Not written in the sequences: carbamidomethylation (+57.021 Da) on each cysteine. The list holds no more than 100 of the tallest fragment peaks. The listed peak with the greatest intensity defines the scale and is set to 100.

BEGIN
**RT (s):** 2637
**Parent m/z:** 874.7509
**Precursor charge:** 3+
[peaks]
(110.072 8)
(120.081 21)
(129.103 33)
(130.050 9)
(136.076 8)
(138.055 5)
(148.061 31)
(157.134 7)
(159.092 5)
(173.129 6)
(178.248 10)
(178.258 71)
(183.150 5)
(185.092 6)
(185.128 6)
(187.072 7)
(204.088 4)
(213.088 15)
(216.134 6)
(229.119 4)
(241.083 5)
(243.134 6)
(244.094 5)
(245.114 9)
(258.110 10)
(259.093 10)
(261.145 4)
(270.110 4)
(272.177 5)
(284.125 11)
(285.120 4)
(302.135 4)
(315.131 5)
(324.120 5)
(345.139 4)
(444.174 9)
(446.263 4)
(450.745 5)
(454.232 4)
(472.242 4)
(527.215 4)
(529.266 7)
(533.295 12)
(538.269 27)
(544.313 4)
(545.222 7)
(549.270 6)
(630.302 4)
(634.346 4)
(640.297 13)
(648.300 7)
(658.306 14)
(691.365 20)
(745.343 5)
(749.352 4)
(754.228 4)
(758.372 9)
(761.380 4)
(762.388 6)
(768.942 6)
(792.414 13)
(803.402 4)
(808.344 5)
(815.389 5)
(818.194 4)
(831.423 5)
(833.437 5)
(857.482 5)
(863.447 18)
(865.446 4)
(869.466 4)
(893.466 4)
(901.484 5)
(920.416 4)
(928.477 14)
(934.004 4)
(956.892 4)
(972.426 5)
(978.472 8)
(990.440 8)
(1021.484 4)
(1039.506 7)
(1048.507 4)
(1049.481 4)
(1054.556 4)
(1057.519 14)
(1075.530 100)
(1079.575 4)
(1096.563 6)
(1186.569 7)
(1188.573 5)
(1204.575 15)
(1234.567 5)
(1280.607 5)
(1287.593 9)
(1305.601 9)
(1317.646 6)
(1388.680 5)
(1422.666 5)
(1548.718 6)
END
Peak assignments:
- 148.061: y1 +E
- 261.145: y2 +I
- 446.263: y4 +KG
- 533.295: y5 +S
- 634.346: y6 +T
- 691.365: y7 +G
- 792.414: y8 +T
- 863.447: y9 +A
- 978.472: y10 +D
- 1075.530: y11 +P
- 538.269: y11^2
- 1204.575: y12 +E
- 1317.646: y13 +L
- 187.072: b2 +AD
- 258.110: b3 +A
- 315.131: b4 +G
- 444.174: b5 +E
- 545.222: b6 +T
- 658.306: b7 +L
- 745.343: b8 +S
- 990.440: b11 +STG
- 1234.567: b13 +PF
- 1305.601: b14 +A
- 130.050: y1-H2O
- 243.134: y2-H2O
- 1057.519: y11-H2O
- 529.266: y11-H2O^2
- 1186.569: y12-H2O
- 527.215: b6-H2O
- 640.297: b7-H2O
- 972.426: b11-H2O
- 1287.593: b14-H2O
- 157.134: int AL-CO
- 185.092: int PD-CO
- 185.128: int AL
- 213.088: int PD
- 216.134: int SK
- 244.094: int DAG
- 284.125: int PDA
- 345.139: int DATG
- 120.081: immonium F
Suggested sequence: ADAGETLSSTGPFALEPDATGTSKGIE
Est. probability: 99%
Lower-ranked matches: -
Monoisotopic mass: 2621.2344 Da | Explained intensity: 55% | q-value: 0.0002 | From protein: Protein SON (SON, P18583) | Location: 1587-1613 | Protein's organism: Homo sapiens | Observed mass: 2621.231 Da | Order not fixed by the main ion series: A1-D2, S9-G11, P12-F13, K24-G25

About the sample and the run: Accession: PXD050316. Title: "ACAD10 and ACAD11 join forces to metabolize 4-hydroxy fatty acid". This sample is of Homo sapiens origin. Protease used: Glu-C. MS/MS on Orbitrap Fusion Lumos, fragmentation by HCD.